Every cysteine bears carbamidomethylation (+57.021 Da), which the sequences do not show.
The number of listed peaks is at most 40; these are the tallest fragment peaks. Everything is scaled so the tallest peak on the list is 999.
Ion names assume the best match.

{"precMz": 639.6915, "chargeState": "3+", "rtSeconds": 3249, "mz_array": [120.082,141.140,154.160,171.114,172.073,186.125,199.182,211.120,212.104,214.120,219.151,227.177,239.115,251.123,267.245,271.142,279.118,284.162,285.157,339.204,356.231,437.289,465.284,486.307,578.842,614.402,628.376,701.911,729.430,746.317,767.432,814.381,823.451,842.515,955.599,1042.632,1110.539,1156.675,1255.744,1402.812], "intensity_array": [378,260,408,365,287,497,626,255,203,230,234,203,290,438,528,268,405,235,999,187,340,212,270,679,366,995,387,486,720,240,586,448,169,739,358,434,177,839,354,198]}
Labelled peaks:
mz,ion
285.157,b3
614.402,y5
1156.675,y10
842.515,y7
729.430,y6
486.307,y4
199.182,internal LI-28
767.432,y13(2+)
186.125,y3-18(2+)
701.911,y12(2+)
251.123,internal MF-28
1042.632,y9
279.118,internal MF
628.376,y11(2+)
120.082,F immonium
578.842,y10(2+)
171.114,b2
955.599,y8
1255.744,y11
172.073,internal GN
271.142,internal GNV
214.120,internal NV
227.177,internal LI
1402.812,y12
Top candidate: LGNVMFVNSLIDKPITR
P(correct): 0.99
Other contenders: -
Formula: C86H145N23O24S
Calculated monoisotopic mass: 1916.0554 Da
Precursor mass error: -1.4 ppm
Matched intensity: 73%
Backbone bonds with an ion: 12 of 16
Order not shown by the fragments: L1-G2, P14-R17

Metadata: Digestion was done with trypsin. MS2 spectra: HCD, acquired on Orbitrap Exploris 480.